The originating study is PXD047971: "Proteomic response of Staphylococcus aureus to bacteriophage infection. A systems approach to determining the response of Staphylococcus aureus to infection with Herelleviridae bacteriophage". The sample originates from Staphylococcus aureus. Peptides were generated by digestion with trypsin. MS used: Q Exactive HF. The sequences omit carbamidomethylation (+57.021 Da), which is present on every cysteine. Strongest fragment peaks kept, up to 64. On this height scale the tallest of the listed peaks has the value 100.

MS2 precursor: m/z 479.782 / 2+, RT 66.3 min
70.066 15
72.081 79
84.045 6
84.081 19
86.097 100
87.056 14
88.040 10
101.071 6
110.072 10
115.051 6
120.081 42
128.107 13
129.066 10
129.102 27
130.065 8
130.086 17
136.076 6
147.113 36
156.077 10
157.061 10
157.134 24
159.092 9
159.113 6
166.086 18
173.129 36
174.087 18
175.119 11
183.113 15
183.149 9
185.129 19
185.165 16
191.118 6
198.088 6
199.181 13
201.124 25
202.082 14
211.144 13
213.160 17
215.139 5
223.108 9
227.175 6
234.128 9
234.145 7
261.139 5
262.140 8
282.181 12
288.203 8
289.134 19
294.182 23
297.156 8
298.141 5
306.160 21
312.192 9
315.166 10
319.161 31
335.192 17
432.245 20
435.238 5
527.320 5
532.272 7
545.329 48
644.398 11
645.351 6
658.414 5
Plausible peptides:
1. NSLVLIGDK [99%]
Mods: none; Bonds covered: 7 of 8; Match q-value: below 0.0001
Peak identities: 86.097 (L/I immonium), 72.081 (V immonium), 545.329 (y5), 147.113 (y1), 173.129 (internal-SL-CO), 319.161 (y3), 129.102 (y1-H2O), 201.124 (internal-SL), 432.245 (y4), 84.081 (K-NH3 immonium), 174.087 (a2), 213.160 (internal-LV), 130.086 (y1-NH3), 185.165 (internal-LV-CO), 183.113 (internal-SL-H2O), 87.056 (a1), 202.082 (b2), 199.181 (internal-LI-CO), 644.398 (y6), 88.040 (D immonium), 315.166 (b3), 262.140 (y2), 297.156 (b3-H2O), 227.175 (internal-LI), 527.320 (b5), 298.141 (b3-NH3)